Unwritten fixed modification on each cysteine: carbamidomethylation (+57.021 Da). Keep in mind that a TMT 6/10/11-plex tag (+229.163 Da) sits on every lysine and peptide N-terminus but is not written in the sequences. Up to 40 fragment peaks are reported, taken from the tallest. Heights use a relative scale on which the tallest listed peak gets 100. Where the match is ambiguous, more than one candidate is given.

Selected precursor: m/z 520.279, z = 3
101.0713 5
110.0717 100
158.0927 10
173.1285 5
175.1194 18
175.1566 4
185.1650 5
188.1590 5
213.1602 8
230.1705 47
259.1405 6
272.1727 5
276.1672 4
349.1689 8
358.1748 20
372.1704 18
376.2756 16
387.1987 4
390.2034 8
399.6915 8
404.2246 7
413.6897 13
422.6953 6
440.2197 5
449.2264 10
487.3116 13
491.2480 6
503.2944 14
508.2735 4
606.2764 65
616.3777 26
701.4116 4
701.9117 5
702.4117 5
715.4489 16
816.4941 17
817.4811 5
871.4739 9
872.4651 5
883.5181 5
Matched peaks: 175.12 y1, 276.17 y2, 404.22 y3, 503.29 y4, 616.38 y5, 715.45 y6, 816.49 y7, 390.20 b1, 491.25 b2, 606.28 b3, 372.17 b4++, 422.70 b5++, 158.09 y1-NH3, 259.14 y2-NH3, 387.20 y3-NH3, 413.69 b5-H2O++, 185.17 internal VL-CO, 213.16 internal VL, 101.07 imm Q, 110.07 imm H, 230.17 cleaved tag
Suggested sequence: CTDHTVLVQTR - 99%
Modifications: only the fixed ones; Bonds covered: 10 of 10; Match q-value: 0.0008; Organism: Homo sapiens; Neutral mass: 1557.815 Da; Specificity: one end was not made by the enzyme; Order not fixed by the main ion series: none

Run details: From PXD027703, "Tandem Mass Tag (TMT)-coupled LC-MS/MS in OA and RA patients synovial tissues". Organism of origin: Homo sapiens. Recorded for this sample: run type: fraction series; material: synovial tissue; mixed groups: rheumatoid arthritis pools and osteoarthritis pools; extract: high pH reversed-phase peptide fraction. Protease: trypsin. Data were collected with HCD fragmentation on Q Exactive.